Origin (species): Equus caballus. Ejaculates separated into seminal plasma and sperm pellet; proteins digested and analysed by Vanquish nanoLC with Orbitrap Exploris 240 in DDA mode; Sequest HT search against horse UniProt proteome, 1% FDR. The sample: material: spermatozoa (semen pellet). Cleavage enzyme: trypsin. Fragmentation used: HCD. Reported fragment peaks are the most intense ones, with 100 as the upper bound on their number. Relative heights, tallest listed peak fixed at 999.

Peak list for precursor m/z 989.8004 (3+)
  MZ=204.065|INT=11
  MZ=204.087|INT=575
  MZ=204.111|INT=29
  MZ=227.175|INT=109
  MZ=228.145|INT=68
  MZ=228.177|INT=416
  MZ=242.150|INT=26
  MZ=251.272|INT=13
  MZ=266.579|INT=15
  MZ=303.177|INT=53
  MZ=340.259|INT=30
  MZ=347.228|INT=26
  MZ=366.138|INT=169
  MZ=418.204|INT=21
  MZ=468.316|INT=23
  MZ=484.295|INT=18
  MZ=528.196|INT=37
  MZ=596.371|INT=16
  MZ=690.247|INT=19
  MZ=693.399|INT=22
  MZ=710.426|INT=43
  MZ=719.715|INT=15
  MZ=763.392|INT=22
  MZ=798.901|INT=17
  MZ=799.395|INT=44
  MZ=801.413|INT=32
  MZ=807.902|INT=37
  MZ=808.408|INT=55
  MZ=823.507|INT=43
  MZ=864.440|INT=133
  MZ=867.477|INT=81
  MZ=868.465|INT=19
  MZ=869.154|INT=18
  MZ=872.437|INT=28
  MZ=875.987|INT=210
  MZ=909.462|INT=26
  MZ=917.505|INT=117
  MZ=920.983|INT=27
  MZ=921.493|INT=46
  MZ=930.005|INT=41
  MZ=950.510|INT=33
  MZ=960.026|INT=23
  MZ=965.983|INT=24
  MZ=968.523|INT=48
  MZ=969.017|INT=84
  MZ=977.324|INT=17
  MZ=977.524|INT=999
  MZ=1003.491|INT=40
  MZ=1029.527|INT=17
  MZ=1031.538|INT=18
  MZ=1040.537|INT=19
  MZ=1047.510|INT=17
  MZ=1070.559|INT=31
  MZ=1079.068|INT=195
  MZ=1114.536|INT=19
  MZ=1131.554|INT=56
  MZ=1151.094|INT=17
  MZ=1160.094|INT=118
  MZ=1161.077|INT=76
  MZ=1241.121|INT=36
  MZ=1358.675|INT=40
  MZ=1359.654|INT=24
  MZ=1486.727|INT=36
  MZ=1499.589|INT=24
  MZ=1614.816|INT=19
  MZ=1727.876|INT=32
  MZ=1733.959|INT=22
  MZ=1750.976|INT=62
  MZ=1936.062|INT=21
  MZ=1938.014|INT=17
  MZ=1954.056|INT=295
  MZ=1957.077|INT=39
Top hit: ILLQQNIQMAN(+1216.42)HTVK
Confidence in the match: very likely
Modified residues: an N-glycan of composition HexNAc2Hex5 on N11
Calculated monoisotopic mass: 2966.3788 Da
Error: +0.2 ppm
Share of listed intensity explained: 58%
Organism: Equus caballus
Neutral mass: 2966.379 Da
Peak identities: 977.524 -> Y1²⁺ | 204.087 -> HexNAc oxonium | 1954.056 -> Y1 | 875.987 -> Y0²⁺ | 1079.068 -> Y2²⁺ | 366.138 -> HexHexNAc oxonium | 1160.094 -> Y3²⁺ | 227.175 -> b2 | 1750.976 -> Y0 | 710.426 -> b6 | 823.507 -> b7 | 528.196 -> Hex2HexNAc oxonium | 1241.121 -> Y4²⁺ | 340.259 -> b3 | 242.150 -> LQ internal | 347.228 -> y3 | 468.316 -> b4 | 693.399 -> b6-NH3 | 484.295 -> y4 | 596.371 -> b5 | 719.715 -> Y2³⁺